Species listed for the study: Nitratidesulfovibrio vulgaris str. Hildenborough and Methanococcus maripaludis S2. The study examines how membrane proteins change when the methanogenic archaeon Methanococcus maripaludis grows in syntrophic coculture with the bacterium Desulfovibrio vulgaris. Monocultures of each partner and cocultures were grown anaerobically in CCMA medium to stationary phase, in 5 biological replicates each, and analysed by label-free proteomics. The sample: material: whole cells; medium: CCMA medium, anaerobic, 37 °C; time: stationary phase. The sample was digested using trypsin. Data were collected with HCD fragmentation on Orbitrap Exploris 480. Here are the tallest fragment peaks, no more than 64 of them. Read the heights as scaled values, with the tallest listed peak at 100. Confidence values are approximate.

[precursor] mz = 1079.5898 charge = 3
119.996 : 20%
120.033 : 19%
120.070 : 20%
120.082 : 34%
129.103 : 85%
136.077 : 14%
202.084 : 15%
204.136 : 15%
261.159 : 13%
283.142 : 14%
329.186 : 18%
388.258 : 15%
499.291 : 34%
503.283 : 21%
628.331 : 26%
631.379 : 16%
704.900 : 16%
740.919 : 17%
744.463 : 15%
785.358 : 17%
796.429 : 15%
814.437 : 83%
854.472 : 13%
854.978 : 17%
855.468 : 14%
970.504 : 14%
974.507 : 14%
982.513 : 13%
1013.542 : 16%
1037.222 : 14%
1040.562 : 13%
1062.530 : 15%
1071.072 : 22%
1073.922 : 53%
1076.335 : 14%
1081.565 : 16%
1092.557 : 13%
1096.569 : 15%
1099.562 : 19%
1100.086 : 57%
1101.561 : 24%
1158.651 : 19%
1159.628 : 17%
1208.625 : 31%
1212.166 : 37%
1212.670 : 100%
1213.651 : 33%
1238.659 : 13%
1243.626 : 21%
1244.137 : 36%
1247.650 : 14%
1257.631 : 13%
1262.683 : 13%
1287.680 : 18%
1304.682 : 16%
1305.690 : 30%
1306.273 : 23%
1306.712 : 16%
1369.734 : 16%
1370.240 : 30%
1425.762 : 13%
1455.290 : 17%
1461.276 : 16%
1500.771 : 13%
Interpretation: KAEGIESVPANLKAALDELENNSVLKDALGK
Match confidence: 0.99
Other possibilities: n/a
Formula: C140H238N38O49; Calculated mass: 3235.7300 Da; Precursor mass error: +5.4 ppm; From protein: Glutamine synthetase (glnA, O59648); Taxon: Methanococcus maripaludis; Order taken from the database: K1-E3, G4-I5, S7-V8, P9-A10, L12-A14, A15-D17, E18-L19, N21-V24, A28-L29, G30-K31
Interpreted peaks: y1-H2O = 129.10, y2 = 204.14, internal PAN = 283.14, b3 = 329.19, y4 = 388.26, b5 = 499.29, y5 = 503.28, b6 = 628.33, y6 = 631.38, b14²⁺ = 704.90, y7 = 744.46, b8-H2O = 796.43, b8 = 814.44, b17²⁺ = 854.47, b17²⁺ 13C = 854.98, b10 = 982.51, p-NH3³⁺ = 1073.92, b11 = 1096.57, y11 = 1158.65, y23²⁺ = 1212.17, y23²⁺ 13C = 1212.67, y12 = 1287.68, y26²⁺ = 1369.73, y26²⁺ 13C = 1370.24